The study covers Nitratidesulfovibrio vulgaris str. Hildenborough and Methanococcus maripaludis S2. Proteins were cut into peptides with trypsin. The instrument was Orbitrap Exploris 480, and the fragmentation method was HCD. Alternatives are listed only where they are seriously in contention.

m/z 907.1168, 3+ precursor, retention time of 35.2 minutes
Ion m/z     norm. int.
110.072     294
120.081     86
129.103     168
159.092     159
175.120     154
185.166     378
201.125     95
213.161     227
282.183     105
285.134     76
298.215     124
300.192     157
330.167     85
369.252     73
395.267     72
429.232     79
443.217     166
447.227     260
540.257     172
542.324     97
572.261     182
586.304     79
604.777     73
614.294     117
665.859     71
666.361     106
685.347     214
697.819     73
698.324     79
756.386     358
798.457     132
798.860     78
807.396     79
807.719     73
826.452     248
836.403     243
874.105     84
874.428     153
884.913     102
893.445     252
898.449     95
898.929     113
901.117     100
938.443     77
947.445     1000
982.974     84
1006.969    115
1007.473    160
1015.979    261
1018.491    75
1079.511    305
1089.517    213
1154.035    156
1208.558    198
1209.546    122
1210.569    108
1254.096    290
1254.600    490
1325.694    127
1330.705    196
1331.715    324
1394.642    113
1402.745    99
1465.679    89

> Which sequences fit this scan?
VISLEFHPTVMAWEGEHAIEHMR
ID confidence: secure, 99%

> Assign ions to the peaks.
- 947.445: y16 2+
- 1254.600: y21 2+ 13C
- 185.166: a2
- 756.386: y6
- 1079.511: y9
- 110.072: imm H
- 1254.096: y21 2+
- 1015.979: y17 2+
- 447.227: y7 2+
- 893.445: y7
- 826.452: b7
- 213.161: b2
- 685.347: y5
- 1089.517: y18 2+
- 1208.558: y10
- 572.261: y4
- 540.257: y9 2+
- 443.217: y3
- 1007.473: y17-NH3 2+
- 159.092: imm W
- 300.192: b3
- 1154.035: y19 2+
- 175.120: y1
- 798.457: a7
- 1325.694: b12
- 1006.969: y17-H2O 2+
- 1394.642: y11
- 898.929: y15 2+
- 1210.569: y20 2+
- 282.183: b3-H2O
- 901.117: parent-H2O 3+
- 542.324: b5
- 201.125: internal IS
- 1465.679: y12
- 120.081: imm F
- 330.167: internal SLE
- 698.324: y11 2+ 13C
- 798.860: y13 2+
- 938.443: y16-H2O 2+
- 285.134: internal FH
- 697.819: y11 2+
- 604.777: y10 2+
- 395.267: b4-H2O

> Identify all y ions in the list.
y1, y3, y4, y5, y6, y7, y9, y10, y11, y12, y13, y15, y16, y17, y18, y19, y20 and y21.

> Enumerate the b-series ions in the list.
b2, b3, b5, b7 and b12.